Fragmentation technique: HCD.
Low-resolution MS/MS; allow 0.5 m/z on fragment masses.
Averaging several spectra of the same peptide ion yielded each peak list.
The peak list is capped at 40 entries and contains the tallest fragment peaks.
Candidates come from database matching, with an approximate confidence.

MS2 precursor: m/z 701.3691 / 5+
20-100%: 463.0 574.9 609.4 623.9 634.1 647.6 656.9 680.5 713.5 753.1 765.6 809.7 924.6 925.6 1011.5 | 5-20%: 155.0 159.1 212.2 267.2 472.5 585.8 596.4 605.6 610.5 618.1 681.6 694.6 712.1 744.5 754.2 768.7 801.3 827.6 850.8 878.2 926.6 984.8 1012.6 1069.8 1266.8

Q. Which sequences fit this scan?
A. WEEAREPLHAGIDLHNVLGVGPGMPFAHALLR
Assignment confidence: 99%

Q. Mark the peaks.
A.
y4: 472.5
y5: 609.4
y6: 680.5
y7: 827.6
y8: 924.6
y8++: 463.0
y11++: 605.6
y12: 1266.8
y12++: 634.1
y14++: 712.1
y15++: 768.7
b6: 801.3
b8: 1011.5
b9++: 574.9
b13++: 753.1
b14++: 809.7
b15++: 878.2
b16+++: 623.9
b17++: 984.8
b17+++: 656.9
b18+++: 694.6
b19++: 1069.8
b19+++: 713.5
b21+++: 765.6
imm(W): 159.1
y6 13C: 681.6
y8 13C: 925.6
b8 13C: 1012.6

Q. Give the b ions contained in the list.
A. b6, b8, b9, b13, b14, b15, b16, b17, b18, b19 and b21.

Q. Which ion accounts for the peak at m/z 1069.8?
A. The ion observed at m/z 1069.8 is b19++. It represents the first 19 residues (WEEAREPLHAGIDLHNVLG), charge 2+.

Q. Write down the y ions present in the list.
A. y4, y5, y6, y7, y8, y11, y12, y14 and y15.